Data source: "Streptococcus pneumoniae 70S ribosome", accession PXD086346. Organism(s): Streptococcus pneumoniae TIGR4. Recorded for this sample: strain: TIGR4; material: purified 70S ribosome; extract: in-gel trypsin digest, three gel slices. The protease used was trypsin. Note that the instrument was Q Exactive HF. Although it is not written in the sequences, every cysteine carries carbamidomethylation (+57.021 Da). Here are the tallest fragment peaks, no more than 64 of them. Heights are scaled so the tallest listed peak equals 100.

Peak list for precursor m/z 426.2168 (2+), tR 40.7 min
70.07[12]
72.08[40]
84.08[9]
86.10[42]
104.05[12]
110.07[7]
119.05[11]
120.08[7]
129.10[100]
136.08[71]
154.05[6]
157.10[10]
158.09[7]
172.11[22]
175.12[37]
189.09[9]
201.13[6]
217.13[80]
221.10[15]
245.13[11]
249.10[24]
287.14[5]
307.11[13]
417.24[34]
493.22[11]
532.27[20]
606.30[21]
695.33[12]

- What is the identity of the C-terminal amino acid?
  R, arginine.

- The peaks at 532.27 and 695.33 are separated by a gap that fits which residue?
  A residue mass of 163.06, that of tyrosine (Y), matches the observed gap of 163.06.

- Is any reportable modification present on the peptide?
  No, none.

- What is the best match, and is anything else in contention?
  GVYDIER
ID confidence: 98%

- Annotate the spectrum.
  129.10 is a2; 136.08 is imm. Y; 86.10 is imm. L/I; 72.08 is imm. V; 175.12 is y1; 417.24 is y3; 532.27 is y4; 695.33 is y5; 157.10 is b2; 158.09 is y1-NH3; 287.14 is y2-NH3

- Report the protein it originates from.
  DNA mismatch repair protein HexA (hexA, P0A3R3), residues 331 to 337.

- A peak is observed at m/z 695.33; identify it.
  It is y5 at m/z 695.33: the last 5 residues (YDIER), charge 1+.

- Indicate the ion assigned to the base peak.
  The ion observed at m/z 129.10 is a2. It represents the first 2 residues (GV), charge 1+, minus CO.